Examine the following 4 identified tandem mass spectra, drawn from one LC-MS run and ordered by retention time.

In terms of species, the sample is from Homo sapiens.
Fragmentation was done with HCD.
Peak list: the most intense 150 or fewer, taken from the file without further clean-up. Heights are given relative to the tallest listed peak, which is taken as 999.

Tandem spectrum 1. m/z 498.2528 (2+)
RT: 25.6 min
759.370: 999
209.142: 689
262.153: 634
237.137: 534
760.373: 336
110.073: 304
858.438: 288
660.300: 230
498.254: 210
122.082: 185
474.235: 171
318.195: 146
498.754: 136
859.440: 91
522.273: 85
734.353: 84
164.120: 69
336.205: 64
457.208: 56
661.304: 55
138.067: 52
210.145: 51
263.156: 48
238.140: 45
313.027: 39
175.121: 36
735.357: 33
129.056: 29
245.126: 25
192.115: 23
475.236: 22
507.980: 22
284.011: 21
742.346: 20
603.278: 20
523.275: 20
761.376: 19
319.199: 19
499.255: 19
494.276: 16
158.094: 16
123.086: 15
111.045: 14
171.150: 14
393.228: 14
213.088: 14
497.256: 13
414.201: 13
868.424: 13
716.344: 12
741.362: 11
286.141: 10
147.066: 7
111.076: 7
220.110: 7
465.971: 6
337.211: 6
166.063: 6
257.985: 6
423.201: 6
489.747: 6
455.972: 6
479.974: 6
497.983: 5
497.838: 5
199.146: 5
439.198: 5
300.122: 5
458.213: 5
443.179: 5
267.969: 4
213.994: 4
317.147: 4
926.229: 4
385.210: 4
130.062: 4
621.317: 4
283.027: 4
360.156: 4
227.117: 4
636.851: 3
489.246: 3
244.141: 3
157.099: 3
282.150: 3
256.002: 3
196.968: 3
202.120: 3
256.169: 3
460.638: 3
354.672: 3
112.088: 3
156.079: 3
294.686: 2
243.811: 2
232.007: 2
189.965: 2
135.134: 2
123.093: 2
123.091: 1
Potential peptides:
1. HVVGEPDSR [almost certain]
Mods: none; Calculated mass: 994.4832 Da; Intensity explained: 90%; Protein: Disintegrin and metalloproteinase domain-containing protein 17 (ADAM17, P78536); Species: Homo sapiens
Fragment assignments:
y7	759.370
a2	209.142
y2	262.153
b2	237.137
y7 isotope	760.373
Imm-H	110.073
y8	858.438
y6	660.300
prec++	498.254
y4	474.235
b3-H2O	318.195
prec++ isotope	498.754
y8 isotope	859.440
b5	522.273
b7	734.353
b3	336.205
y4-NH3	457.208
y6 isotope	661.304
a2 isotope	210.145
y2 isotope	263.156
b2 isotope	238.140
y1	175.121
b7 isotope	735.357
y2-NH3	245.126
y4 isotope	475.236
y7-NH3	742.346
y5	603.278
b5 isotope	523.275
y7 2nd isotope	761.376
b3-H2O isotope	319.199
prec++ 2nd isotope	499.255
a5	494.276
y1-NH3	158.094
VV-CO internal	171.150
b4	393.228
PD internal	213.088
b7-H2O	716.344
y7-H2O	741.362
VGE internal	286.141
Imm-H isotope	111.076
b3 isotope	337.211
VV internal	199.146
PDS internal	300.122
y4-NH3 isotope	458.213
VVGE internal	385.210
y3-NH3	360.156
prec-H2O++	489.246
y2-H2O	244.141
VG internal	157.099
VVG internal	256.169
Imm-R-NH3	112.088

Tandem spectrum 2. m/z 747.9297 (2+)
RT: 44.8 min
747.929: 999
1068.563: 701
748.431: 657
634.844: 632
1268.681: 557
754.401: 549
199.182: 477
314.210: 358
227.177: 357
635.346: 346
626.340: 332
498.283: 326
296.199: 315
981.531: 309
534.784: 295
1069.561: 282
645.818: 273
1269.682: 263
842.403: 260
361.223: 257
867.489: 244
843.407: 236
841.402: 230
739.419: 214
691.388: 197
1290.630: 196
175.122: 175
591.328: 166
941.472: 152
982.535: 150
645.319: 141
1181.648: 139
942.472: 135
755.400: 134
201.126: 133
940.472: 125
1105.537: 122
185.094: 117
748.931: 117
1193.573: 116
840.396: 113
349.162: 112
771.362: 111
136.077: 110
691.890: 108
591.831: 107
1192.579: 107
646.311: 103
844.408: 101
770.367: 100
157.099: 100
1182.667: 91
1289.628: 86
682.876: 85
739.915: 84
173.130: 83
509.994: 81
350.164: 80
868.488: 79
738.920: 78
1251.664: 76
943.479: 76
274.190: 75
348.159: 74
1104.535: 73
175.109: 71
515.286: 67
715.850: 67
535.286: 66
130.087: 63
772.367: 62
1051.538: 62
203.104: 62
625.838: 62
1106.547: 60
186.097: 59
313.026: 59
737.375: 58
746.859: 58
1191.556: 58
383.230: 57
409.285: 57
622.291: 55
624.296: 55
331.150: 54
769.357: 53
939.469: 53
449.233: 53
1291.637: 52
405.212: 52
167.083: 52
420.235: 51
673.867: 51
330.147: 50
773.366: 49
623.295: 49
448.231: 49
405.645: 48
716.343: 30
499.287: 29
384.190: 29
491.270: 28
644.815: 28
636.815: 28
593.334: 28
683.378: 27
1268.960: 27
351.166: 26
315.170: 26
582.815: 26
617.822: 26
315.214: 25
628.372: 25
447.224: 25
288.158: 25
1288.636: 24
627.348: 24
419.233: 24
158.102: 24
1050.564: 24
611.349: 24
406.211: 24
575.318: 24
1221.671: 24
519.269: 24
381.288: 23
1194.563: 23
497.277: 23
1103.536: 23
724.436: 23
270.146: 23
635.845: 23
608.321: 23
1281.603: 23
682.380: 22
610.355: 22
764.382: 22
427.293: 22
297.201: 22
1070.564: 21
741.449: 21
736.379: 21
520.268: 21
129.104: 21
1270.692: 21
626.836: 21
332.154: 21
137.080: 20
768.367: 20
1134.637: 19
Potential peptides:
1. ILSLSNIQQHSVR [almost certain]
Mods: none; Calculated mass: 1493.8314 Da; Intensity explained: 66%; Protein: Disintegrin and metalloproteinase domain-containing protein 17 (ADAM17, P78536); Species: Homo sapiens
Fragment assignments:
prec++	747.929
y9	1068.563
prec++ isotope	748.431
y11++	634.844
y11	1268.681
y6	754.401
a2	199.182
b3	314.210
b2	227.177
y11++ isotope	635.346
y5	626.340
y4	498.283
b3-H2O	296.199
y8	981.531
y9++	534.784
y9 isotope	1069.561
y11 isotope	1269.682
y3	361.223
y7	867.489
prec-NH3++	739.419
y12++	691.388
y1	175.122
y10++	591.328
y8 isotope	982.535
y10	1181.648
y6 isotope	755.400
LS internal	201.126
prec++ 2nd isotope	748.931
y12++ isotope	691.890
y10++ isotope	591.831
y12-NH3++	682.876
prec-NH3++ isotope	739.915
LS-CO internal	173.130
y7 isotope	868.488
prec-H2O++	738.920
y11-NH3	1251.664
y2	274.190
y9++ isotope	535.286
y9-NH3	1051.538
y11-H2O++	625.838
y6-NH3	737.375
b4-H2O	409.285
y4 isotope	499.287
y8++	491.270
y12-NH3++ isotope	683.378
LSN internal	315.170
y10-NH3++	582.815
b3 isotope	315.214
b6	628.372
SLS internal	288.158
y5 isotope	627.348
b6-NH3	611.349
b11	1221.671
b7-NH3	724.436
SLS-H2O internal	270.146
y11++ 2nd isotope	635.845
y12-H2O++	682.380
b6-H2O	610.355
b4	427.293
b3-H2O isotope	297.201
y9 2nd isotope	1070.564
b7	741.449
y11 2nd isotope	1270.692
b10	1134.637

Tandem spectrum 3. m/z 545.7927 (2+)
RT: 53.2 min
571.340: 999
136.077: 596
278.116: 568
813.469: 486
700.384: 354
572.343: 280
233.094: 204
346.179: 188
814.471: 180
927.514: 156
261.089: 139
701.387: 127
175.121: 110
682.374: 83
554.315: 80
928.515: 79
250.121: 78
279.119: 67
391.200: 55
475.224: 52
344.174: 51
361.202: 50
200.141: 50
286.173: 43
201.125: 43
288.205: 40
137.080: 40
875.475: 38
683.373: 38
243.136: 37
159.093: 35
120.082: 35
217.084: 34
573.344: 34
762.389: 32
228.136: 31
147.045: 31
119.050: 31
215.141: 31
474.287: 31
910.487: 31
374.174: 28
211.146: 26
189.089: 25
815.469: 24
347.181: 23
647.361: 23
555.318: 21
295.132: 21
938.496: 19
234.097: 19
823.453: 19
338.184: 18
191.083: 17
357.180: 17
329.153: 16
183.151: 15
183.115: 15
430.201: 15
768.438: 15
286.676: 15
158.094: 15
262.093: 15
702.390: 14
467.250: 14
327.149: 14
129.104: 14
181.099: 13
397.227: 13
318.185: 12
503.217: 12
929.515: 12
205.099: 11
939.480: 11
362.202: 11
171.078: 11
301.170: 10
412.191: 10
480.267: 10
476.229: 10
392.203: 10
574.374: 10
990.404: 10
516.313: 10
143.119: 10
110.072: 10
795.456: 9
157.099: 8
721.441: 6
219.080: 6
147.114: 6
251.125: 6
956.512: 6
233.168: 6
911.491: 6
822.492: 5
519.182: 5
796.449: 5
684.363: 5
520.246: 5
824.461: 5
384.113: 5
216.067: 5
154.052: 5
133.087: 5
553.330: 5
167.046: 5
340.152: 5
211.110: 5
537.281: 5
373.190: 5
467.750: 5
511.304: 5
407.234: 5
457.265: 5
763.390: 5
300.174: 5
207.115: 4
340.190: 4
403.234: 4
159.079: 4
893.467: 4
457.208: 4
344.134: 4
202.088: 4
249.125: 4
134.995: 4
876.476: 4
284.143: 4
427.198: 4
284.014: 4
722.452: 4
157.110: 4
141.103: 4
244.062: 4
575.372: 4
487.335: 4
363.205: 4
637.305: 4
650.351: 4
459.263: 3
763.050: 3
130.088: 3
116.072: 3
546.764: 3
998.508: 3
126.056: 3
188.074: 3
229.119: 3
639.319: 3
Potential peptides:
1. YNIEPLWR [almost certain]
Mods: none; Calculated mass: 1089.5607 Da; Intensity explained: 79%; Protein: Disintegrin and metalloproteinase domain-containing protein 17 (ADAM17, P78536); Species: Homo sapiens
Fragment assignments:
y4	571.340
Imm-Y	136.077
b2	278.116
y6	813.469
y5	700.384
y4 isotope	572.343
y6 isotope	814.471
y7	927.514
b2-NH3	261.089
y5 isotope	701.387
y1	175.121
y5-H2O	682.374
y4-NH3	554.315
y7 isotope	928.515
a2	250.121
b2 isotope	279.119
b3	391.200
y2-NH3	344.174
y2	361.202
NI-CO internal	200.141
y4++	286.173
Imm-Y isotope	137.080
y5-H2O isotope	683.373
IE internal	243.136
Imm-W	159.093
y4 2nd isotope	573.344
NI internal	228.136
IE-CO internal	215.141
y3	474.287
y7-NH3	910.487
b3-NH3	374.174
PL internal	211.146
y6 2nd isotope	815.469
y4-NH3 isotope	555.318
NIE internal	357.180
PL-CO internal	183.151
y4++ isotope	286.676
y1-NH3	158.094
b2-NH3 isotope	262.093
y5 2nd isotope	702.390
PLW internal	397.227
b4-NH3	503.217
y7 2nd isotope	929.515
y2 isotope	362.202
b3 isotope	392.203
y6-H2O	795.456
a2 isotope	251.125
y7-NH3 isotope	911.491
y6-NH3	796.449
b4	520.246
y4-H2O	553.330
prec-NH3++	537.281
b3-H2O	373.190
y6++	407.234
y3-NH3	457.265
LW internal	300.174
IEP internal	340.190
y1-H2O	157.110
y2 2nd isotope	363.205

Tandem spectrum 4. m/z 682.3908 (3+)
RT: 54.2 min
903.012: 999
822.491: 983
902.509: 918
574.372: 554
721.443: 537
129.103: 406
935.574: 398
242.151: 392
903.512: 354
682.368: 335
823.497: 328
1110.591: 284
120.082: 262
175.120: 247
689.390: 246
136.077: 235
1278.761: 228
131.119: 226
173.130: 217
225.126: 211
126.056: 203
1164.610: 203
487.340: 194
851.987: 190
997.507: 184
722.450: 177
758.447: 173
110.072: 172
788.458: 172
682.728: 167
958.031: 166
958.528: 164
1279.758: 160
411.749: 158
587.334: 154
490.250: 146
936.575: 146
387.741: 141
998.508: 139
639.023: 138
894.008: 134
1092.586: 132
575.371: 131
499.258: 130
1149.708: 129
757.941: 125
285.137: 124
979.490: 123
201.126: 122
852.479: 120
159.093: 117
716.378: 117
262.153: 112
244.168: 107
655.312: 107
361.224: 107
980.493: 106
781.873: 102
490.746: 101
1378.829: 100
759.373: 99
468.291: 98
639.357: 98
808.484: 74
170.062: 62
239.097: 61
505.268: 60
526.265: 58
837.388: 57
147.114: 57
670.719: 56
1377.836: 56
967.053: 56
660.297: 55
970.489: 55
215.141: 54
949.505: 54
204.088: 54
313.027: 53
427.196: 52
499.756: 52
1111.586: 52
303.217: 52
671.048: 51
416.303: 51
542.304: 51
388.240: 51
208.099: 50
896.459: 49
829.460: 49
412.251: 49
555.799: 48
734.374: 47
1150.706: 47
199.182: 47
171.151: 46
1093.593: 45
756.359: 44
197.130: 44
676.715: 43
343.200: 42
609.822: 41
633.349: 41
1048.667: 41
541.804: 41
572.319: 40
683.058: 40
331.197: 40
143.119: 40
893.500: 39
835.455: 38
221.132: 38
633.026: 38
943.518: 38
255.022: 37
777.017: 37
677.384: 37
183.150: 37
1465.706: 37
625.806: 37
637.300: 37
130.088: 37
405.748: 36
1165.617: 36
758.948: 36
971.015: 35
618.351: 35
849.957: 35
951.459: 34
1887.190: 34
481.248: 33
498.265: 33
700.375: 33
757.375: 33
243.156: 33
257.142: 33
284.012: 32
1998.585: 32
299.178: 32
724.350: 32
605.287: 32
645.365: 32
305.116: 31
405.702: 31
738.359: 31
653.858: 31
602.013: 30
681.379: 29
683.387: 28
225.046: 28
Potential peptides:
1. LQTSTHVETLLTFSALKR [almost certain]
Mods: none; Calculated mass: 2044.1317 Da; Intensity explained: 61%; Protein: Disintegrin and metalloproteinase domain-containing protein 17 (ADAM17, P78536); Species: Homo sapiens
Fragment assignments:
y16++ isotope	903.012
y7	822.491
y16++	902.509
y5	574.372
y6	721.443
y8	935.574
b2	242.151
y16++ 2nd isotope	903.512
y7 isotope	823.497
b10	1110.591
Imm-F	120.082
y1	175.120
y11	1278.761
b2-NH3	225.126
y4	487.340
y15++	851.987
b9	997.507
y6 isotope	722.450
y13++ isotope	758.447
Imm-H	110.072
y17-NH3++	958.031
y17-NH3++ isotope	958.528
y11 isotope	1279.758
y7++	411.749
b9-H2O++	490.250
y8 isotope	936.575
b9 isotope	998.508
y16-NH3++	894.008
b10-H2O	1092.586
y5 isotope	575.371
b9++	499.258
y10	1149.708
y13++	757.941
b9-H2O	979.490
y6++	361.224
b9-H2O isotope	980.493
y8++	468.291
y12	1377.836
TL internal	215.141
TSTH internal	427.196
b9++ isotope	499.756
b10 isotope	1111.586
y2	303.217
y3	416.303
b8	896.459
y7++ isotope	412.251
b10++	555.799
y10 isotope	1150.706
b10-H2O isotope	1093.593
TL-H2O internal	197.130
prec-NH3+++	676.715
b3	343.200
y9	1048.667
y16-H2O++	893.500
y13++ 2nd isotope	758.948
b2 isotope	243.156
b12-H2O++	653.858
y16+++	602.013